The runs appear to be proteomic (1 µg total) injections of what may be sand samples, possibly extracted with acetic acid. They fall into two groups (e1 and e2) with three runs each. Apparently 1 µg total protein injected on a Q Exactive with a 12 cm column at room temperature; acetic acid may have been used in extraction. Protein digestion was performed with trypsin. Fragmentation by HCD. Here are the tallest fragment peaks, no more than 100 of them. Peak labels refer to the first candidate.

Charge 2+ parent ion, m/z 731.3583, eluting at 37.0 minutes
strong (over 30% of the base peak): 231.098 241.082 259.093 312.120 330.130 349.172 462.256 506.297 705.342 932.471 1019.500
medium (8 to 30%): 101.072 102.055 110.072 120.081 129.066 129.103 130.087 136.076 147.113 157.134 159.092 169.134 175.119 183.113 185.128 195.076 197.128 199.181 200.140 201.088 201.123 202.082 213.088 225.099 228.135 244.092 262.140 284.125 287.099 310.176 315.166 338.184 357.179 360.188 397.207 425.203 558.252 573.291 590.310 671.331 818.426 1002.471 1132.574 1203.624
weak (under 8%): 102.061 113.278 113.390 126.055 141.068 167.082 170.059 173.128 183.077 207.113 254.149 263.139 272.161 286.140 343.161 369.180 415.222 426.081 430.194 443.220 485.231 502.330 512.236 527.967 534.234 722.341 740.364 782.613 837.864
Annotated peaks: 147.113 y1 | 262.140 y2 | 349.172 y3 | 462.256 y4 | 590.310 y5 | 705.342 y6 | 818.426 y7 | 932.471 y8 | 1019.500 y9 | 1203.624 y11 | 259.093 b2 | 330.130 b3 | 129.103 y1-H2O | 130.087 y1-NH3 | 573.291 y5-NH3 | 1002.471 y9-NH3 | 241.082 b2-H2O | 312.120 b3-H2O | 425.203 b4-H2O | 512.236 b5-H2O | 102.055 a1 | 231.098 a2 | 157.134 int AL-CO | 173.128 int LS-CO | 183.077 int EA-H2O | 183.113 int LS-H2O | 185.128 int AL | 200.140 int NI-CO | 201.088 int EA | 201.123 int LS | 202.082 int SN | 228.135 int NI | 244.092 int DQ | 254.149 int ALS-H2O | 272.161 int ALS | 315.166 int LSN | 343.161 int NID | 357.179 int IDQ | 430.194 int SNID | 101.072 Imm-Q
Shortlist: {"EEALSNIDQISDK": "99%"}
Error: +1.8 ppm; Share of listed intensity explained: 69%; Bond coverage: 11 of 12; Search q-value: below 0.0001; Precursor neutral mass: 1460.702 Da; Order not shown by the fragments: none